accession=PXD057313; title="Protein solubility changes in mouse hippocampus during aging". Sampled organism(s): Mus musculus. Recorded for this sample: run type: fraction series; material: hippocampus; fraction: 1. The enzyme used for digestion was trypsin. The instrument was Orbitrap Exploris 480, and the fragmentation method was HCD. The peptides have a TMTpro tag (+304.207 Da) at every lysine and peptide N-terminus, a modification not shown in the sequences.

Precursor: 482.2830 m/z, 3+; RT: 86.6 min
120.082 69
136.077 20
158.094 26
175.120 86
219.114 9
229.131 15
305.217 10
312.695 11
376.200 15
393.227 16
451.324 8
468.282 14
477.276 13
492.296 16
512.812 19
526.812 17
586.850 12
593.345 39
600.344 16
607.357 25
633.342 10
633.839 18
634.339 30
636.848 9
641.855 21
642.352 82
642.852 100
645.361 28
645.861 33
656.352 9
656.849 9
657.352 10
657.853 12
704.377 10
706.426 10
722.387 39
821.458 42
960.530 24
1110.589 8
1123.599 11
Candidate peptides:
* YRVETVFAR (confidence 99%)
PTMs: only the fixed ones
Molecular formula: C60[13C]7H106N16[15N]2O17
Precursor error: +7.8 ppm
Explained intensity: 56%
Bond coverage: 8 of 8
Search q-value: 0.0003
Precursor neutral mass: 1443.827 Da
Order taken from the database: none
Ion assignments:
175.120  y1
120.082  imm. F
821.458  y7
722.387  y6
593.345  y5
158.094  y1-17
607.357  b2-17
960.530  y8-17
136.077  imm. Y
526.812  b6(2+)
492.296  y4
393.227  y3
600.344  b7(2+)
376.200  y3-17
229.131  y2-17
468.282  b1
477.276  b5(2+)
312.695  b2(2+)
706.426  b3-17
305.217  whole tag
704.377  y6-18
219.114  internal FA